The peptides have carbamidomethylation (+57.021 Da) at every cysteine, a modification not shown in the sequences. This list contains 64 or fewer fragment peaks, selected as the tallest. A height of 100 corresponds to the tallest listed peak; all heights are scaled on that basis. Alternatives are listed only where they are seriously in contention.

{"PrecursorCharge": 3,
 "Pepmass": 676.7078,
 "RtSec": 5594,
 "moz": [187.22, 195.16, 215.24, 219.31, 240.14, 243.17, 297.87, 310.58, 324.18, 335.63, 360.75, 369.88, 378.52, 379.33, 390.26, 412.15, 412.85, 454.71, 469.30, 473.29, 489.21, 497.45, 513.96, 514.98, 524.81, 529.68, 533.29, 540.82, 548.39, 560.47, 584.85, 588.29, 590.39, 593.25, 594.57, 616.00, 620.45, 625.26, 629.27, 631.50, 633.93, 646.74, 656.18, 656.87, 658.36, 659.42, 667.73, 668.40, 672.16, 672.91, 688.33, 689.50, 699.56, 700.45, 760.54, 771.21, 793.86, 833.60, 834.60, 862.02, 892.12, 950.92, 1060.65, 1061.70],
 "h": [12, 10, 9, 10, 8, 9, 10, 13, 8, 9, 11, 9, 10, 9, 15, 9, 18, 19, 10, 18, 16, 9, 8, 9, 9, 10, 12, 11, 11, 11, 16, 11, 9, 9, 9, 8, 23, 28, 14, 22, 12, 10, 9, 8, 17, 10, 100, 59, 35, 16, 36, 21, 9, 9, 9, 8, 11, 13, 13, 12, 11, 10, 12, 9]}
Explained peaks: 473.29 y4+; 620.45 y5+ +F; 833.60 y8+ +GGV; 1060.65 y11+ +AGV; 656.18 y13++ +HI; 699.56 y14++ +S; 631.50 b6+; 219.31 a2+; 1061.70 y11+ 13C
ID: VFDGVLSHIAGVGGVFLNAR, 0.70 / FKELIEPLADALGAAVGASR, 0.10
Measured neutral mass: 2027.102 Da

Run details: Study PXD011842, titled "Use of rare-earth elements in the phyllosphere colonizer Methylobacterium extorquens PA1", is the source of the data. The sample derives from Methylorubrum extorquens PA1. Conditions of this sample: strain: PA1; material: bacterial cells; setting: in planta (Arabidopsis thaliana phyllosphere). The digestion used trypsin. MS2 spectra: HCD, acquired on Orbitrap Fusion. Fragments were measured at unit resolution, so match them within 0.5 m/z.